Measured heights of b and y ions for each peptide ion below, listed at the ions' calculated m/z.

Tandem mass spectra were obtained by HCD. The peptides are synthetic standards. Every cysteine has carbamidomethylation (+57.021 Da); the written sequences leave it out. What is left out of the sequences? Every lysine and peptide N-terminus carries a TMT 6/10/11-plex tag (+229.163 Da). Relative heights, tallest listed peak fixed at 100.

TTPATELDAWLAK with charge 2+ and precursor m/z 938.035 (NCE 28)
331.218 , 35.0 = b1
376.276 , 46.0 = y1
432.266 , 100.0 = b2
447.313 , 51.0 = y2
560.397 , 31.0 = y3
600.355 , 14.0 = b4
701.403 , 10.0 = b5
722.406 , 7.0 = y11 2+
746.476 , 17.0 = y4
772.930 , 9.0 = y12 2+
817.513 , 79.0 = y5
830.446 , 24.0 = b6
932.540 , 17.0 = y6
943.530 , 18.0 = b7
1045.624 , 13.0 = y7
1058.557 , 70.0 = b8
1129.594 , 23.0 = b9
1174.667 , 7.0 = y8
1275.715 , 10.0 = y9
1315.673 , 14.0 = b10
1428.757 , 19.0 = b11
1443.804 , 54.0 = y11
1499.794 , 14.0 = b12
1544.852 , 12.0 = y12

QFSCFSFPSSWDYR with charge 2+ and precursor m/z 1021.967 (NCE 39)
175.119 , 19.0 = y1
338.182 , 100.0 = y2
358.229 , 34.0 = b1
453.209 , 3.0 = y3
505.297 , 15.0 = b2
592.329 , 10.0 = b3
639.289 , 2.0 = y4
726.321 , 2.0 = y5
752.360 , 12.0 = b4
813.353 , 2.0 = y6
899.428 , 8.0 = b5
910.405 , 14.0 = y7
986.460 , 15.0 = b6
1057.474 , 3.0 = y8
1133.529 , 8.0 = b7
1144.506 , 4.0 = y9
1291.574 , 2.0 = y10
1404.646 , 1.0 = b10
1451.605 , 2.0 = y11
1685.705 , 1.0 = y13

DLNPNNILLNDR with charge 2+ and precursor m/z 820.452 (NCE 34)
175.119 , 79.0 = y1
290.146 , 4.0 = y2
345.197 , 70.0 = b1
404.189 , 12.0 = y3
458.281 , 40.0 = b2
517.273 , 14.0 = y4
534.793 , 3.0 = y9 2+
572.324 , 100.0 = b3
630.357 , 16.0 = y5
669.377 , 6.0 = b4
743.441 , 7.0 = y6
783.420 , 9.0 = b5
857.484 , 9.0 = y7
897.463 , 31.0 = b6
971.527 , 7.0 = y8
1010.547 , 27.0 = b7
1068.580 , 83.0 = y9
1123.631 , 18.0 = b8
1182.623 , 33.0 = y10
1236.715 , 8.0 = b9
1295.707 , 44.0 = y11
1350.758 , 3.0 = b10
1465.785 , 17.0 = b11

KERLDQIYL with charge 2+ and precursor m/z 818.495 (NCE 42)
132.102 , 1.0 = y1
295.165 , 7.0 = y2
493.332 , 4.0 = b4 2+
550.845 , 100.0 = b5 2+
587.428 , 6.0 = b1
614.874 , 25.0 = b6 2+
671.416 , 6.0 = b7 2+
716.471 , 4.0 = b2
752.948 , 2.0 = b8 2+
872.572 , 3.0 = b3
920.520 , 6.0 = y7
1049.563 , 2.0 = y8
1100.683 , 5.0 = b5
1228.741 , 3.0 = b6

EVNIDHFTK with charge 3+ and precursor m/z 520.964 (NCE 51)
359.213 , 100.0 = b1
376.276 , 31.0 = y1
458.281 , 56.0 = b2
469.251 , 2.0 = b6 2+
477.323 , 41.0 = y2
572.324 , 88.0 = b3
624.392 , 19.0 = y3
685.408 , 8.0 = b4
761.451 , 1.0 = y4
800.435 , 25.0 = b5

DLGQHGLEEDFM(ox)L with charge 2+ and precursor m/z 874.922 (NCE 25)
279.137 , 19.0 = y2
345.197 , 11.0 = b1
419.224 , 5.0 = b6 2+
426.206 , 13.0 = y3
458.281 , 4.0 = b2
475.766 , 5.0 = b7 2+
515.303 , 2.0 = b3
540.288 , 14.0 = b8 2+
541.233 , 3.0 = y4
604.809 , 20.0 = b9 2+
643.361 , 17.0 = b4
662.323 , 82.0 = b10 2+
670.275 , 3.0 = y5
735.857 , 70.0 = b11 2+
780.420 , 24.0 = b5
799.318 , 4.0 = y6
809.374 , 100.0 = b12 2+
837.442 , 7.0 = b6
912.402 , 1.0 = y7
950.526 , 13.0 = b7
969.423 , 6.0 = y8
1079.568 , 11.0 = b8
1106.482 , 4.0 = y9
1208.611 , 8.0 = b9
1323.638 , 12.0 = b10
1404.646 , 2.0 = y12
1470.706 , 5.0 = b11

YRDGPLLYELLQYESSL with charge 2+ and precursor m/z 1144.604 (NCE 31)
132.102 , 2.0 = y1
219.134 , 6.0 = y2
306.166 , 5.0 = y3
393.234 , 2.0 = b1
435.209 , 5.0 = y4
549.335 , 3.0 = b2
598.272 , 6.0 = y5
604.337 , 5.0 = b8 2+
664.362 , 41.0 = b3
668.859 , 32.0 = b9 2+
721.383 , 3.0 = b4
725.401 , 44.0 = b10 2+
726.330 , 5.0 = y6
781.943 , 40.0 = b11 2+
839.415 , 2.0 = y7
845.972 , 100.0 = b12 2+
927.504 , 35.0 = b13 2+
931.520 , 8.0 = b6
952.499 , 2.0 = y8
992.025 , 67.0 = b14 2+
1035.541 , 31.0 = b15 2+
1044.604 , 14.0 = b7
1079.057 , 16.0 = b16 2+
1207.667 , 9.0 = b8
1336.710 , 17.0 = b9
1449.794 , 12.0 = b10
1562.878 , 14.0 = b11
1690.937 , 10.0 = b12

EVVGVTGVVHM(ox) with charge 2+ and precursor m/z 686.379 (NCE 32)
166.053 , 7.0 = y1
303.112 , 63.0 = y2
359.213 , 10.0 = b1
402.181 , 14.0 = y3
458.281 , 16.0 = b2
501.249 , 1.0 = y4
557.350 , 22.0 = b3
558.270 , 3.0 = y5
603.856 , 24.0 = b10 2+
614.371 , 20.0 = b4
659.318 , 4.0 = y6
713.440 , 36.0 = b5
814.487 , 19.0 = b6
871.509 , 72.0 = b7
914.476 , 1.0 = y9
970.577 , 100.0 = b8
1069.646 , 96.0 = b9
1206.704 , 1.0 = b10

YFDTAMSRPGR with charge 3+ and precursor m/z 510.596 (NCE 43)
165.100 , 3.0 = y3 2+
175.119 , 44.0 = y1
232.140 , 3.0 = y2
243.151 , 3.0 = y4 2+
286.667 , 5.0 = y5 2+
329.193 , 63.0 = y3
352.187 , 3.0 = y6 2+
387.706 , 9.0 = y7 2+
393.234 , 43.0 = b1
438.229 , 44.0 = y8 2+
495.743 , 8.0 = y9 2+
540.302 , 32.0 = b2
569.277 , 10.0 = y10 2+
601.297 , 4.0 = b8 2+
655.329 , 100.0 = b3
678.334 , 4.0 = b10 2+
703.367 , 7.0 = y6
756.377 , 36.0 = b4
827.414 , 15.0 = b5